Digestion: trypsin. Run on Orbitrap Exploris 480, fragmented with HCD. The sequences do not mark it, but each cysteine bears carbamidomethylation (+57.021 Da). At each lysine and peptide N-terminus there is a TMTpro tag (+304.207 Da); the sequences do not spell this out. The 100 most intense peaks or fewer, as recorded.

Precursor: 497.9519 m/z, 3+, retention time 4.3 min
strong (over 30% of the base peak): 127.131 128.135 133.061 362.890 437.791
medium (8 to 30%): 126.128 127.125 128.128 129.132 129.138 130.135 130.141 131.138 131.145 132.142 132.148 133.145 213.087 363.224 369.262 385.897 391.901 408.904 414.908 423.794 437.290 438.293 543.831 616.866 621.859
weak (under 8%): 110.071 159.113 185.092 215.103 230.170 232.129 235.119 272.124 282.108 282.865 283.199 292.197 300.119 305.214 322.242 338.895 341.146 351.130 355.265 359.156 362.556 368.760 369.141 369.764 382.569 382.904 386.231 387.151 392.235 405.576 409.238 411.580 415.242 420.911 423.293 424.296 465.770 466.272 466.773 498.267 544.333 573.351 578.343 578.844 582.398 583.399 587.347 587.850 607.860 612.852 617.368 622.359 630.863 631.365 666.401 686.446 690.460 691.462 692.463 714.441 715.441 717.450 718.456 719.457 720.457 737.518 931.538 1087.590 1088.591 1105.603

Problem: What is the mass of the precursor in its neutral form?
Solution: That works out to 1490.834 Da: (m/z − 1.00728) × 3.

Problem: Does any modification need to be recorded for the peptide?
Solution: No modifications to list.

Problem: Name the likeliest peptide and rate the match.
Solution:
1. KHPDSSVN (90%)

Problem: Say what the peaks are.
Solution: 232.13 [y2], 737.52 [b1], 369.26 [b1²⁺], 437.79 [b2²⁺], 543.83 [b4²⁺], 587.35 [b5²⁺], 630.86 [b6²⁺], 215.10 [y2-NH3], 578.34 [b5-H2O²⁺], 621.86 [b6-H2O²⁺], 282.11 [internal-PDS-H2O], 300.12 [internal-PDS], 387.15 [internal-PDSS], 110.07 [imm(H)], 305.21 [tag ion], 126.13 [reporter ion], 127.13 [reporter ion], 127.13 [reporter ion], 128.13 [reporter ion], 128.14 [reporter ion], 129.13 [reporter ion], 129.14 [reporter ion], 130.14 [reporter ion], 130.14 [reporter ion], 131.14 [reporter ion], 131.15 [reporter ion], 132.14 [reporter ion], 132.15 [reporter ion], 133.15 [reporter ion], 369.76 [b1²⁺ M+1], 438.29 [b2²⁺ M+1], 544.33 [b4²⁺ M+1], 578.84 [b5-H2O²⁺ M+1], 587.85 [b5²⁺ M+1], 622.36 [b6-H2O²⁺ M+1], 631.37 [b6²⁺ M+1]

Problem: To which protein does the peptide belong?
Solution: High mobility group protein B2 (Hmgb2, P30681), residues 30 to 37.

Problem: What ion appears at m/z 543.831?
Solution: m/z 543.831 = b4²⁺; the first 4 residues (KHPD), charge 2+.

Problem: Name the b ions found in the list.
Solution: b1, b2, b4, b5 and b6.

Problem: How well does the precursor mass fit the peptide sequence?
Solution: Since the calculated m/z is 497.9519, the error works out to 0.0 ppm.